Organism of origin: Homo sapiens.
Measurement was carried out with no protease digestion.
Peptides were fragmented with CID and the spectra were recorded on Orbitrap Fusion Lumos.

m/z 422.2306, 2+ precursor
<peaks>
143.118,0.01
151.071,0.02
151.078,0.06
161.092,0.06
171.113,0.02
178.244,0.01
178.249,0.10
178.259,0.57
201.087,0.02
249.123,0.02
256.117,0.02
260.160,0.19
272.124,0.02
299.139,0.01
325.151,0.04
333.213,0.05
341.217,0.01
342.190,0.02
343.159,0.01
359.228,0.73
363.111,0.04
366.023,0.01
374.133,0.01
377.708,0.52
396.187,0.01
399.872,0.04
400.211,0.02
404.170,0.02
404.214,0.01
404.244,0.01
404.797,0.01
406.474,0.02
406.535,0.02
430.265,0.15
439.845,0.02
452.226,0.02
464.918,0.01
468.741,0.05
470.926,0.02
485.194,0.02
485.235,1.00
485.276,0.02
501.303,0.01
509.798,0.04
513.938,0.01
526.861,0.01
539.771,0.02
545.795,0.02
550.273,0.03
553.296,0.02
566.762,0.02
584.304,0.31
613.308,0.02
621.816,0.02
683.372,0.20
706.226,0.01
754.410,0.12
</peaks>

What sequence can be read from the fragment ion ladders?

A neutral mass of 842.447 Da follows from the precursor at m/z 422.2306 with charge 2+.

We read the y series from the C-terminus, starting from water plus a proton (19.018):
y2 161.092: +142.074 = tentatively A + A
y3 260.160: +99.068 = V
y4 359.228: +99.068 = V
y5 430.265: +71.037 = A
y6 501.303: +71.038 = A
Intact peptide (MH+) less the final y ion: 342.15 = a stretch of undetermined residues

From the N-terminus, the b series, with one proton (1.007) as its origin:
b2 201.087: +200.080 = a gap, perhaps A + E, or C + P
b3 272.124: +71.037 = A
b4 343.159: +71.035 = A
b6 485.235: +142.076 = tentatively A + A
b7 584.304: +99.069 = V
b8 683.372: +99.068 = V
b9 754.410: +71.038 = A
Last b -> MH+ - H2O (whole peptide): 71.03 = A

Result: {200.080}AAAAVVAA, incomplete where a mass is shown.

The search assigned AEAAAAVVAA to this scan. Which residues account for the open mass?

The gap of 200.080 is AE, calculated 200.080.
Total: 842.450 Da calculated, 842.447 Da from the precursor.

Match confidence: near certain
Fragment ions: 143.12 -> int(AV-CO); 161.09 -> y2; 171.11 -> int(AV); 201.09 -> b2; 260.16 -> y3; 272.12 -> b3; 325.15 -> b4-H2O; 341.22 -> y4-H2O; 343.16 -> b4; 359.23 -> y4; 396.19 -> b5-H2O; 430.27 -> y5; 485.24 -> b6; 501.30 -> y6; 584.30 -> b7; 683.37 -> b8; 754.41 -> b9